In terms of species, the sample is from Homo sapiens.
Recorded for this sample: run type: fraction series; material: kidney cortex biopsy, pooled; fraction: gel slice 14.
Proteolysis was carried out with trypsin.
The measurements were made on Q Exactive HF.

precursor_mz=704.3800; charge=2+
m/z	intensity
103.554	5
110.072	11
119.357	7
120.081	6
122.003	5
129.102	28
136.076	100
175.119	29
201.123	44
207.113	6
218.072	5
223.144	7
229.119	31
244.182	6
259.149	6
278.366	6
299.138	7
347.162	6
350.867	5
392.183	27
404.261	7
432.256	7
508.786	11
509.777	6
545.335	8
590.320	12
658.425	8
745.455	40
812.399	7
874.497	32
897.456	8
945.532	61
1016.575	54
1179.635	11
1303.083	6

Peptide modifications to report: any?
Negative.

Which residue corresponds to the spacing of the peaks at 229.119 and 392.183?
They sit 163.064 apart, and that matches tyrosine (Y) (residue mass 163.063).

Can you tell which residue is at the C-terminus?
It is arginine (R).

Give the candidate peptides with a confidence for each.
1. DLYAAESIIKER	99%

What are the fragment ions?
y1 = 175.119; y3 = 432.256; y4 = 545.335; y5 = 658.425; y6 = 745.455; y7 = 874.497; y8 = 945.532; y9 = 1016.575; y9++ = 508.786; y10 = 1179.635; y10++ = 590.320; b2 = 229.119; b3 = 392.183; a2 = 201.123; imm(Y) = 136.076

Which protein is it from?
D-ribitol-5-phosphate cytidylyltransferase (CRPPA, A4D126), residues 269 to 280.